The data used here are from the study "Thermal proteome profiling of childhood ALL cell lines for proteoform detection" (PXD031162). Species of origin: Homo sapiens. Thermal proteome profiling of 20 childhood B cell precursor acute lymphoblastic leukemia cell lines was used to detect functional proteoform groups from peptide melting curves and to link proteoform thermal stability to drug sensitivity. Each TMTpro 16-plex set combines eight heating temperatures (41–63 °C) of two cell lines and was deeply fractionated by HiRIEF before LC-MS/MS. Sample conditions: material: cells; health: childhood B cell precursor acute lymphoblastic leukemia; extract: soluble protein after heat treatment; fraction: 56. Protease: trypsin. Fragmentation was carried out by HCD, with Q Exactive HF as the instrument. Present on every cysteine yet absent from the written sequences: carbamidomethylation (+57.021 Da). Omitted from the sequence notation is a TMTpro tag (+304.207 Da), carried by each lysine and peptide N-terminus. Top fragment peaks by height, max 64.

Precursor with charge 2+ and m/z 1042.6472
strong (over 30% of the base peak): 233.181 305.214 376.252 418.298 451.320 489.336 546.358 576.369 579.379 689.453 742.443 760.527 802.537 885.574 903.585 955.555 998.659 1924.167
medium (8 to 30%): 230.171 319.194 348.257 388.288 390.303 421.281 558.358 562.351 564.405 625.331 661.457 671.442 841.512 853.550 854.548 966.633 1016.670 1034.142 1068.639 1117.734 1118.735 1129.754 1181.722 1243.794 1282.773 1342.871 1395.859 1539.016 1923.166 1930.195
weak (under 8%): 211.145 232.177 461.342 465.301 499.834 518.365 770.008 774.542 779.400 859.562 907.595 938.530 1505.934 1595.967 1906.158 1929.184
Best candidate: ALSLLTLLNVYQK
Confidence: fairly confident
Elemental formula: C85[13C]14H168N18[15N]4O25
Precursor error: -5.0 ppm
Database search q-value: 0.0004
Stretches of unproven order: none
Annotation: 451.320 (y1); 579.379 (y2); 742.443 (y3); 841.512 (y4); 955.555 (y5); 1068.639 (y6); 1181.722 (y7); 1282.773 (y8); 1395.859 (y9); 1595.967 (y11); 376.252 (b1); 489.336 (b2); 576.369 (b3); 689.453 (b4); 802.537 (b5); 903.585 (b6); 1016.670 (b7); 1129.754 (b8); 1243.794 (b9); 1342.871 (b10); 1505.934 (b11); 562.351 (y2-NH3); 938.530 (y5-NH3); 558.358 (b3-H2O); 671.442 (b4-H2O); 885.574 (b6-H2O); 998.659 (b7-H2O); 348.257 (a1); 461.342 (a2); 661.457 (a4); 774.542 (a5); 1034.142 (prec-NH3++); 305.214 (intact tag)